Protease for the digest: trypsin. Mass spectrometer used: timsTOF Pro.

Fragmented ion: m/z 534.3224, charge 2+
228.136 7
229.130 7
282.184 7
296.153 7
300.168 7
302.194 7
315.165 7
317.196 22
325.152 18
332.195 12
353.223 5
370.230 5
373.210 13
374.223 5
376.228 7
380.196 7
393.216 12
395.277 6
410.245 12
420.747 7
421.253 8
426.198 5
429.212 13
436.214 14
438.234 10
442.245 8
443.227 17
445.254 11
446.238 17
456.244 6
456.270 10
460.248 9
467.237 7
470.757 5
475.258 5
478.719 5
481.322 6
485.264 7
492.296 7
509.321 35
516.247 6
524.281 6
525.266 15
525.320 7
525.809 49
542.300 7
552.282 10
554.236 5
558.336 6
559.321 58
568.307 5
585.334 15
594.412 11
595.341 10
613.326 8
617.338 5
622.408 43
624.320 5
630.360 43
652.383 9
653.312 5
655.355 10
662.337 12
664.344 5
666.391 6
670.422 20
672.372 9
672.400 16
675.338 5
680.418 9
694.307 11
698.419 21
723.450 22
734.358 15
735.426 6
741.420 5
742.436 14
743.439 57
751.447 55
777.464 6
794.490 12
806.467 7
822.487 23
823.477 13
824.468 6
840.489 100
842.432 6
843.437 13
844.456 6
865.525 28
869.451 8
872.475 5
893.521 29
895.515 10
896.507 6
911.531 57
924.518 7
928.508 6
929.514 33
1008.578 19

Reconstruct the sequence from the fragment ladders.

The precursor's neutral mass is 1066.630 Da, given m/z 534.3224 and charge 2+.

y-ion ladder, read starting at the C-terminus, from H2O plus a proton (19.018):
y(n) 317.196: +298.178 = a stretch of undetermined residues
y(n) 446.238: +129.042 = E
y(n) 559.321: +113.083 = L/I
y(n) 672.400: +113.079 = L/I
y(n) 743.439: +71.039 = A
y(n) 840.489: +97.050 = P
y(n) 911.531: +71.042 = A
Gap from the last y ion to MH+: 156.11 = R

b fragments, read from the N-terminus, starting with one proton (1.007):
b(n) 509.321: +508.314 = a stretch of undetermined residues
b(n) 622.408: +113.087 = L/I
b(n) 751.447: +129.039 = E
b(n) 822.487: +71.040 = A
b(n) 893.521: +71.034 = A
End of the b ladder to MH+ - H2O: 156.11 = R

The peptide matched here is RAPALLEAAR; its mass is calculated as 1066.625 Da. These steps cannot tell L from I.

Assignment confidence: high
Peak assignments: 229.130 [y(2)-17] | 282.184 [int. PAL] | 300.168 [y(3)-17] | 317.196 [y(3)] | 376.228 [b(7)^2] | 420.747 [y(8)^2] | 429.212 [y(4)-17] | 446.238 [y(4)] | 456.270 [y(9)^2] | 481.322 [a(5)] | 492.296 [b(5)-17] | 509.321 [b(5)] | 525.320 [precursor-18^2] | 525.809 [precursor-17^2] | 542.300 [y(5)-17] | 559.321 [y(5)] | 594.412 [a(6)] | 622.408 [b(6)] | 672.400 [y(6)] | 723.450 [a(7)] | 743.439 [y(7)] | 751.447 [b(7)] | 794.490 [a(8)] | 822.487 [b(8)] | 823.477 [y(8)-17] | 840.489 [y(8)] | 865.525 [a(9)] | 893.521 [b(9)] | 911.531 [y(9)]